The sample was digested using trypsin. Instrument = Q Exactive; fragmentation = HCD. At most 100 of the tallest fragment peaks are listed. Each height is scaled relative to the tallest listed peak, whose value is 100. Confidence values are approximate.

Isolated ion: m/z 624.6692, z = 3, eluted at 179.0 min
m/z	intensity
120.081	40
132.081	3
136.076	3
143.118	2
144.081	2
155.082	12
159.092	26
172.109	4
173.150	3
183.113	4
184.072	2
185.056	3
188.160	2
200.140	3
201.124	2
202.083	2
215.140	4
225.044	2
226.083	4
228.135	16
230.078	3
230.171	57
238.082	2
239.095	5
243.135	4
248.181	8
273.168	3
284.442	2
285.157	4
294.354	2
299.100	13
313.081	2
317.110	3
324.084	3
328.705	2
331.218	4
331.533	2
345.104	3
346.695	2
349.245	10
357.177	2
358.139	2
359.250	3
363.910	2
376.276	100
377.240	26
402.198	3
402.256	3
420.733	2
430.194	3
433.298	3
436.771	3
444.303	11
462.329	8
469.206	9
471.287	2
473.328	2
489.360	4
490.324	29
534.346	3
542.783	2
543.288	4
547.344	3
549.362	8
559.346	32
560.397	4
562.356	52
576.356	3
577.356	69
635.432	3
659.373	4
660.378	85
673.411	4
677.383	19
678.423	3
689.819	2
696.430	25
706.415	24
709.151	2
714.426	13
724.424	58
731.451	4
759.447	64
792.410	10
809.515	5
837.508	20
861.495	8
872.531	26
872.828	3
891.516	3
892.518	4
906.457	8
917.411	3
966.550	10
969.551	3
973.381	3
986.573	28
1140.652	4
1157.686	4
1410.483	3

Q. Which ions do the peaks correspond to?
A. y1 376.276, y2 562.356, y3 677.383, y4 792.410, y5 906.457, b1 377.240, b2 490.324, b3 577.356, b4 724.424, b5 837.508, b6 966.550, y1-NH3 359.250, y2-NH3 2+ 273.168, y3-H2O 659.373, b3-H2O 559.346, b4-H2O 706.415, a1 349.245, a2 462.329, a3 549.362, a4 696.430, a5 809.515, internal LS-H2O 183.113, internal LS 201.124, internal ND-CO 202.083, internal LE-CO 215.140, internal ND 230.078, internal LE 243.135, internal NDD 345.104, internal LEN 357.177, imm F 120.081, imm W 159.092, intact tag 230.171

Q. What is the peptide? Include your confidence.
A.
1) (+229.16)-FLSFLENDDWK(+229.16) | 0.99

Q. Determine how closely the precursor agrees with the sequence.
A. The theoretical value, m/z 624.6696, yields a relative error of -0.7 ppm.

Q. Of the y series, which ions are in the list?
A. y1, y2, y3, y4 and y5.